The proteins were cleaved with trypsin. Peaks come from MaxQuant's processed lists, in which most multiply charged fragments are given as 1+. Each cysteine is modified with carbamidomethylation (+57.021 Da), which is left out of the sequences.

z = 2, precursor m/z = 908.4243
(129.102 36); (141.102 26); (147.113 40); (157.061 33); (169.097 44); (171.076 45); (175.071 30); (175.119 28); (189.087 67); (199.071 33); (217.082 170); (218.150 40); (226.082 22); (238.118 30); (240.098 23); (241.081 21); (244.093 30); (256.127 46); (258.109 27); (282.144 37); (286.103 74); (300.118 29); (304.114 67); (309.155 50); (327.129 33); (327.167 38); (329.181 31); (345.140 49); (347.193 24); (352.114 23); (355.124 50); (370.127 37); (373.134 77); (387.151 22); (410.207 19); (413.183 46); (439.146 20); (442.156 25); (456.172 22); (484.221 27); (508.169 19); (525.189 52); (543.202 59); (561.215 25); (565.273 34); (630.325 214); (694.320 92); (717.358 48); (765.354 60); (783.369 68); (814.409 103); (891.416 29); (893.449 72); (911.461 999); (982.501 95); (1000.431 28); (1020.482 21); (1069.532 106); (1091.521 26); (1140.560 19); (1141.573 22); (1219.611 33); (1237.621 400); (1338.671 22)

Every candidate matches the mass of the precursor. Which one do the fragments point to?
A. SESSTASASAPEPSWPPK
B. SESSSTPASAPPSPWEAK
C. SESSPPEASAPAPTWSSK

Answer: B
b and y ions matched: 3 for A, 14 for B and 3 for C.

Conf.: firm
Interpreted peaks:
147.113: y1
218.150: y2
347.193: y3
630.325: y5
717.358: y6
814.409: y7
911.461: y8
982.501: y9
1069.532: y10
1140.560: y11
1237.621: y12
1338.671: y13
217.082: b2
304.114: b3
129.102: y1-H2O
329.181: y3-H2O
893.449: y8-H2O
1219.611: y12-H2O
199.071: b2-H2O
286.103: b3-H2O
373.134: b4-H2O
561.215: b6-H2O
189.087: a2
141.102: int PA-CO
157.061: int SS-H2O
169.097: int PA
175.071: int SS
238.118: int PAS-H2O
256.127: int PAS
282.144: int PPS
327.167: int PASA
413.183: int PWE
484.221: int PWEA
565.273: int PPSPW
694.320: int PPSPWE